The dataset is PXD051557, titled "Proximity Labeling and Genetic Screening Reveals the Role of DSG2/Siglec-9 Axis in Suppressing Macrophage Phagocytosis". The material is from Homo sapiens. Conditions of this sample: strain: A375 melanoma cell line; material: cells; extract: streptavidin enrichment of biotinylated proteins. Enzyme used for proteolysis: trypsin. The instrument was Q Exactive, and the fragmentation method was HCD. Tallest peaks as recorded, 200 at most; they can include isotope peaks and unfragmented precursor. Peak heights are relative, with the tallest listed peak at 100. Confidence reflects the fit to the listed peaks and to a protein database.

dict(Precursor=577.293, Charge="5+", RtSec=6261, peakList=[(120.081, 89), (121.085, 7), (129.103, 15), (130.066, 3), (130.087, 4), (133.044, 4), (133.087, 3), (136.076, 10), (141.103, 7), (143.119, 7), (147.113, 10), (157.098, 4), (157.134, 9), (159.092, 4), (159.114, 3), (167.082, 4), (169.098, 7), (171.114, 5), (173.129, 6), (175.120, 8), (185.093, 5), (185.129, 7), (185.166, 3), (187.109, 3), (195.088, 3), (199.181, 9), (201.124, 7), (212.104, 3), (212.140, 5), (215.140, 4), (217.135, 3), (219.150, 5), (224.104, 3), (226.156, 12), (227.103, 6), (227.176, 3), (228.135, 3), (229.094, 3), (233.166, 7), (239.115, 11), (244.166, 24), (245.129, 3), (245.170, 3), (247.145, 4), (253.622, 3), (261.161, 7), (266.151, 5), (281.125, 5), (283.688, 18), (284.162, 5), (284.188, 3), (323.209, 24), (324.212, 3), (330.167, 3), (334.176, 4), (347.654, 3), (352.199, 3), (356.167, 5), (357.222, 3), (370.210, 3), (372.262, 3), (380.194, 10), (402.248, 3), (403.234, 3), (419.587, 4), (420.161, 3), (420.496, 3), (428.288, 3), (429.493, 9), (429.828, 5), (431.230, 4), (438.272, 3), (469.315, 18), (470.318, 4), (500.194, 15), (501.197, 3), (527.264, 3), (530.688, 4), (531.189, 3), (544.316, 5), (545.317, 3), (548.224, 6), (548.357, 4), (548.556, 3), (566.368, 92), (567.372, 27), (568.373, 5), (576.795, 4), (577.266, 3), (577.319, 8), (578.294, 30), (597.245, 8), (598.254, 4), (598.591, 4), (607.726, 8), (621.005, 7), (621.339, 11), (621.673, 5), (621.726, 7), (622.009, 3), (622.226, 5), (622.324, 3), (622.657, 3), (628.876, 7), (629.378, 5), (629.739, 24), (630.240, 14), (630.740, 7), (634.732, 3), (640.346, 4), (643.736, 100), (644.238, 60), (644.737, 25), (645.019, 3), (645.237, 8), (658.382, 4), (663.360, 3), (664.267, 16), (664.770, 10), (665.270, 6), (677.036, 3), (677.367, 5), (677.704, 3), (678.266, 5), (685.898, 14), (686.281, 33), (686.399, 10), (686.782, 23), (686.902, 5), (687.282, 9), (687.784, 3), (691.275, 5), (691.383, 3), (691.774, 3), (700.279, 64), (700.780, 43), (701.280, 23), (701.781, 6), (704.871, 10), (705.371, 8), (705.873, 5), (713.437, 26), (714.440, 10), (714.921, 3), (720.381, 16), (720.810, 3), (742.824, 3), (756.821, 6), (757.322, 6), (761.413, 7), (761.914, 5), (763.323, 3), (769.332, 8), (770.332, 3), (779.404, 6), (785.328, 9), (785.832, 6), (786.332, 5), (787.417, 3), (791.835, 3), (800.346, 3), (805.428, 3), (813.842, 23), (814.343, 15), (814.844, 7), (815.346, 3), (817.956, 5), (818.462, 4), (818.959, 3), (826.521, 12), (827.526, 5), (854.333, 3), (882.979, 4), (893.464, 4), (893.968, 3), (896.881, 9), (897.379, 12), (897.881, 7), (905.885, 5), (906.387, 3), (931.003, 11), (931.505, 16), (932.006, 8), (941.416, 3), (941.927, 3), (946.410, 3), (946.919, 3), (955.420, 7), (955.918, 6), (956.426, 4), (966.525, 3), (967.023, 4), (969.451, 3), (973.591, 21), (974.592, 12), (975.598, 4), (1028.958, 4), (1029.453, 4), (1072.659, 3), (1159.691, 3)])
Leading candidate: THTC[Carbamidomethyl]PPC[Carbamidomethyl]PAPELLGGPSVFLFPPKPK, carrying a potassium ion in place of a proton (+37.956 Da) at an undetermined site (prob. 90%)
Measured neutral mass: 2881.429 Da
Peak annotations: 120.081 -> immonium F; 121.085 -> immonium F M+1; 129.103 -> y1-18; 130.087 -> y1-17; 133.044 -> immonium C(cam); 141.103 -> int. PA-28; 143.119 -> int. LG-28; 147.113 -> y1; 157.098 -> int. PS-28; 159.114 -> int. SV-28; 167.082 -> int. PS-18; 169.098 -> int. PA; 171.114 -> int. LG; 185.093 -> int. PS; 187.109 -> int. SV; 199.181 -> int. LL-28; 212.104 -> int. GGP; 217.135 -> int. FP-28; 219.150 -> int. VF-28; 226.156 -> y2-18; 227.176 -> int. LL; 228.135 -> int. LGG; 233.166 -> int. FL-28; 239.115 -> b2; 244.166 -> y2; 245.129 -> int. FP; 245.170 -> y2 M+1; 247.145 -> int. VF; 261.161 -> int. FL; 266.151 -> int. PAP; 283.688 -> y5(2+); 284.162 -> int. PSV; 284.188 -> y5(2+) M+1; 323.209 -> int. PPK; 324.212 -> int. PPK M+1; 334.176 -> int. SVF; 347.654 -> b6(2+); 357.222 -> y6(2+); 372.262 -> y3; 419.587 -> y11(3+); 431.230 -> int. PSVF; 469.315 -> y4; 470.318 -> y4 M+1; 500.194 -> b4; 501.197 -> b4 M+1; 544.316 -> int. PSVFL; 545.317 -> int. PSVFL M+1; 566.368 -> y5; 567.372 -> y5 M+1; 568.373 -> y5 M+2; 597.245 -> b5; 598.254 -> b5 M+1; 621.005 -> y17(3+); 621.339 -> y17(3+) M+1; 621.673 -> y17(3+) M+2; 622.009 -> y17(3+) M+3; 628.876 -> y11(2+); 629.378 -> y11(2+) M+1; 634.732 -> b11-18(2+); 643.736 -> b11(2+); 644.238 -> b11(2+) M+1; 644.737 -> b11(2+) M+2; 645.237 -> b11(2+) M+3; 677.036 -> y19(3+); 677.367 -> y19(3+) M+1; 677.704 -> y19(3+) M+2; 685.898 -> y13(2+); 686.399 -> y13(2+) M+1; 686.902 -> y13(2+) M+2; 691.275 -> b12-18(2+); 691.383 -> int. PSVFLF; 691.774 -> b12-18(2+) M+1; 700.279 -> b12(2+); 700.780 -> b12(2+) M+1; 701.280 -> b12(2+) M+2; 701.781 -> b12(2+) M+3; 713.437 -> y6; 714.440 -> y6 M+1; 756.821 -> b13(2+); 757.322 -> b13(2+) M+1; 785.328 -> b14(2+); 785.832 -> b14(2+) M+1; 786.332 -> b14(2+) M+2; 813.842 -> b15(2+); 814.343 -> b15(2+) M+1; 814.844 -> b15(2+) M+2; 815.346 -> b15(2+) M+3; 826.521 -> y7; 827.526 -> y7 M+1; 854.333 -> b7; 896.881 -> b17-18(2+); 897.379 -> b17-18(2+) M+1; 897.881 -> b17-18(2+) M+2; 905.885 -> b17(2+); 906.387 -> b17(2+) M+1; 931.003 -> y17(2+); 931.505 -> y17(2+) M+1; 932.006 -> y17(2+) M+2; 946.410 -> b18-18(2+); 946.919 -> b18-18(2+) M+1; 955.420 -> b18(2+); 955.918 -> b18(2+) M+1; 956.426 -> b18(2+) M+2; 966.525 -> y18(2+); 967.023 -> y18(2+) M+1; 973.591 -> y8; 974.592 -> y8 M+1; 975.598 -> y8 M+2; 1028.958 -> b19(2+); 1029.453 -> b19(2+) M+1; 1072.659 -> y9; 1159.691 -> y10